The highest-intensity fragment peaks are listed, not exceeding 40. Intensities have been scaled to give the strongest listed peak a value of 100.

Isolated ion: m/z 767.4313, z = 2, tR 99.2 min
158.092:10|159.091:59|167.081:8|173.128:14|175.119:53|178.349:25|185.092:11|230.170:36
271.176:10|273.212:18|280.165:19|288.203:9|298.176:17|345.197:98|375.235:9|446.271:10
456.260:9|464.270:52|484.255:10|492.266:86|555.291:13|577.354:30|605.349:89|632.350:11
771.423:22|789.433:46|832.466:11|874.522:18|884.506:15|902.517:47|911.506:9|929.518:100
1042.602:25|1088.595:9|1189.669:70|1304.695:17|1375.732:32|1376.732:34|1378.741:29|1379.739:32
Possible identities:
1. (+229.16)-DFLPSLWASIR - 99%
PTMs: a TMT 6/10/11-plex tag on the N-terminus; Formula: C70[13C]4H113N16[15N]O18; Monoisotopic mass: 1532.8554 Da; Precursor error: -4.8 ppm; Share of listed intensity explained: 84%; Bond coverage: 10 of 10; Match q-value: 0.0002; Residues whose order the peaks leave open: none
Labelled peaks:
158.092: y1-NH3
159.091: imm. W
167.081: internal-PS-H2O
175.119: y1
185.092: internal-PS
230.170: whole tag
271.176: y2-NH3
280.165: internal-LPS-H2O
288.203: y2
298.176: internal-LPS
345.197: b1
375.235: y3
446.271: y4
456.260: y8-H2O 2+
464.270: a2
484.255: internal-PSLW
492.266: b2
555.291: internal-PSLWA
577.354: a3
605.349: b3
632.350: y5
771.423: b5-H2O
789.433: b5
832.466: y7
874.522: a6
884.506: b6-H2O
902.517: b6
911.506: y8-H2O
929.518: y8
1042.602: y9
1088.595: b7
1189.669: y10

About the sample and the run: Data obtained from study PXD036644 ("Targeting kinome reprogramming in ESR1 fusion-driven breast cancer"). Species in the dataset: Homo sapiens and Mus musculus. Sample details: material: patient-derived xenograft tumor; clinical group: ER-positive breast cancer; fraction: 05. The protein sample was treated with trypsin for digestion. Peptides were fragmented with HCD and the spectra were recorded on LTQ Orbitrap.